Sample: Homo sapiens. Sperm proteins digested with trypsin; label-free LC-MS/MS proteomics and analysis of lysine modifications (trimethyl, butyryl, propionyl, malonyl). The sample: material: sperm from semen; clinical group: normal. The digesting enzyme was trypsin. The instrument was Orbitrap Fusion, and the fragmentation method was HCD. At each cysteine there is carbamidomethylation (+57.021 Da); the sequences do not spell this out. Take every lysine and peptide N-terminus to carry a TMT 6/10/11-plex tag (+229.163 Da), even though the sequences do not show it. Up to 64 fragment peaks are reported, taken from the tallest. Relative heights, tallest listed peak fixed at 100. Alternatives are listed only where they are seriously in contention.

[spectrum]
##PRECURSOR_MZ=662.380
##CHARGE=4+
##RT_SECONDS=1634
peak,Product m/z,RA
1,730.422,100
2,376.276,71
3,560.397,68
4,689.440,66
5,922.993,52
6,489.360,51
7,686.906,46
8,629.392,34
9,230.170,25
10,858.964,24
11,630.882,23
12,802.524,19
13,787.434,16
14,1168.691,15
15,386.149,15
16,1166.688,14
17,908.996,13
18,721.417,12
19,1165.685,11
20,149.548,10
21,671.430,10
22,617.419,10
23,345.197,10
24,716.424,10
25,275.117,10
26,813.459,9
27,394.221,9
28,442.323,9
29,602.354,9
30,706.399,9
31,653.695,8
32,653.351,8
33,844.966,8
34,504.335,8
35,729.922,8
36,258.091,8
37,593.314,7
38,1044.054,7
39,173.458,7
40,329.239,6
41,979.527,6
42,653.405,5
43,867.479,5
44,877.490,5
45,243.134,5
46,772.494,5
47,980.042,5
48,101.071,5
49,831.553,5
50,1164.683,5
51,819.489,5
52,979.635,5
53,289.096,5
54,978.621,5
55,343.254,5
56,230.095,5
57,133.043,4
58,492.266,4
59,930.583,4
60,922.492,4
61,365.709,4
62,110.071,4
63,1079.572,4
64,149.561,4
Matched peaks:
mz,ion
376.276,y1
489.360,y2
560.397,y3
689.440,y4
802.524,y5
930.583,y6
329.239,b1
442.323,b2
602.354,b3
787.434,b5
629.392,b7^2
686.906,b8^2
858.964,b11^2
922.993,b12^2
979.527,b13^2
1044.054,b14^2
1079.572,b15^2
671.430,y4-H2O
721.417,b9-H2O^2
230.095,PC-CO internal
243.134,LE internal
258.091,PC internal
289.096,CQ internal
386.149,PCQ internal
101.071,imm Q
133.043,imm C(cam)
230.170,intact tag
Likeliest peptide: VLCQGLKDSPCQLEALK
Certainty: 0.99
Modified residues: only the fixed ones
Calculated mass: 2645.4853 Da
Share of listed intensity explained: 61%
Backbone bonds with an ion: 12 of 16
Source protein: Ribonuclease inhibitor (RNH1, P13489)
Taxon: Homo sapiens
Likely interfering peptide: DFTILQK, charge 2, m/z 661.91; its peaks: b2 492.266, y2 504.335, b3 593.314, y3 617.419, b4 706.399, y5 831.553, y6 978.621